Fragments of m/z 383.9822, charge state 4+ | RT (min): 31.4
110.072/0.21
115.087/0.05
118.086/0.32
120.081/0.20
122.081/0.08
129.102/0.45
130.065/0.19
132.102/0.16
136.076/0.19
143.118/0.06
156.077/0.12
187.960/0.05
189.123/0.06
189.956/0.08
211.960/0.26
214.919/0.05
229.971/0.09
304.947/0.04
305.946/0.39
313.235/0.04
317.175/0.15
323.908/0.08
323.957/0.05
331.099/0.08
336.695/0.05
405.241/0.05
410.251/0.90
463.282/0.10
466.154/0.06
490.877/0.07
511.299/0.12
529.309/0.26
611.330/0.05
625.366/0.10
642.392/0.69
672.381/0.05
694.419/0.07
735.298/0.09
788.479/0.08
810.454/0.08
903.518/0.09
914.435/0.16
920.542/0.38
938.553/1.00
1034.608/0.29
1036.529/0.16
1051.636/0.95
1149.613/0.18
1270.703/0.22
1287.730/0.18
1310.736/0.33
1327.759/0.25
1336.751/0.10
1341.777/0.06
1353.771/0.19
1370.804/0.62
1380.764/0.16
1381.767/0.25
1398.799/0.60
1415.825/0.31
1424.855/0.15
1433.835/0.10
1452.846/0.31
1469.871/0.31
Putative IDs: {"KKRFEVKKWNAV": "probable, 90%"}
Chemical formula: C72H117N21O16; Error: +0.6 ppm; Bonds covered: 4 of 11; Taxon: Homo sapiens; Order not shown by the fragments: R3-V6, K7-N10
Annotation: y1 118.09, y2 189.12, b2(2+) 129.10, b6 788.48, b11 1415.83, b5-NH3 672.38, b5-NH3(2+) 336.70, b10-NH3 1327.76, b11-NH3 1398.80, Imm-F 120.08

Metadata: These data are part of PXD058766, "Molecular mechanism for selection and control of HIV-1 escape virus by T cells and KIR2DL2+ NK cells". Species listed for the study: Homo sapiens and Human immunodeficiency virus 1. Sample conditions: strain: CD4.221-C*12:02; material: B lymphoblastoid cells; treatment: HIV-1 NL4-3 PolV472A infection; genotype: virus Pol V472A mutant; time: 3 days post infection; extract: HLA class I peptides (W6/32 immunoprecipitation); fraction: even fraction pool. Enzyme: none (no digestion step). Spectrometer: Q Exactive HF.